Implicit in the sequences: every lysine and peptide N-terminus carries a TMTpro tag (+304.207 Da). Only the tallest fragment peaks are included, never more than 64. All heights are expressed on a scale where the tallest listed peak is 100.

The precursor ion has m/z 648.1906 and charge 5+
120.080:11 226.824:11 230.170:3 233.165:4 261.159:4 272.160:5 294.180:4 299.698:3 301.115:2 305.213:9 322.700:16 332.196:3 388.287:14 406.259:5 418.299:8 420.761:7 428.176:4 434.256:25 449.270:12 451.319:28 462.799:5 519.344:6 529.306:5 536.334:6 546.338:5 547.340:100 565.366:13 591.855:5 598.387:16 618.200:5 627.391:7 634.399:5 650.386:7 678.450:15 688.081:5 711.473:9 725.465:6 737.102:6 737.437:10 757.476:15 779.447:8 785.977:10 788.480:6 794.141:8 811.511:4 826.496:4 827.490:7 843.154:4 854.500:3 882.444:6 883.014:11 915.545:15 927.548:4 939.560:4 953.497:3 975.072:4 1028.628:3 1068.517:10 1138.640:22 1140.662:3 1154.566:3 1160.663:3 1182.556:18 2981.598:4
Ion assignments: 120.08 [immonium F] | 233.17 [int(LF-CO)] | 261.16 [int(LF)] | 272.16 [int(ITG)] | 299.70 [y2 2+] | 305.21 [whole tag] | 332.20 [int(FLA)] | 406.26 [a1] | 428.18 [int(PNTD)] | 434.26 [b1] | 451.32 [y1] | 519.34 [a2] | 547.34 [b2] | 598.39 [y2] | 627.39 [int(GHK)] | 650.39 [y12 3+] | 688.08 [y13 3+] | 711.47 [y3] | 737.10 [y14 3+] | 737.44 [y14 3+ M+1] | 757.48 [b4] | 785.98 [y8 2+] | 826.50 [y4] | 827.49 [y17 3+] | 854.50 [y9 2+] | 883.01 [y10 2+] | 915.55 [b6] | 927.55 [y5] | 939.56 [y11 2+] | 975.07 [y12 2+] | 1028.63 [b7] | 1138.64 [y7]
Call: ELPITGLFLAIGHKPNTDLFK - 99%
Modified residues: only the fixed ones; Elemental formula: C134[13C]21H249N29[15N]6O38; Calculated monoisotopic mass: 3235.9154 Da; Residues whose order the peaks leave open: P3-I4, T5-G6, P15-N16

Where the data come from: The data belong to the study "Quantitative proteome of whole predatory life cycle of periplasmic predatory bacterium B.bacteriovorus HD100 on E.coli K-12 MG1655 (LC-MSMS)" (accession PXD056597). Sampled organism(s): Bdellovibrio bacteriovorus HD100. Experimental condition: strain: HD100 and K-12 MG1655; material: cell pellet; genotype: wild type; medium: Ca/HEPES buffer. Proteolytic enzyme: trypsin. Spectra were acquired on Orbitrap Fusion Lumos.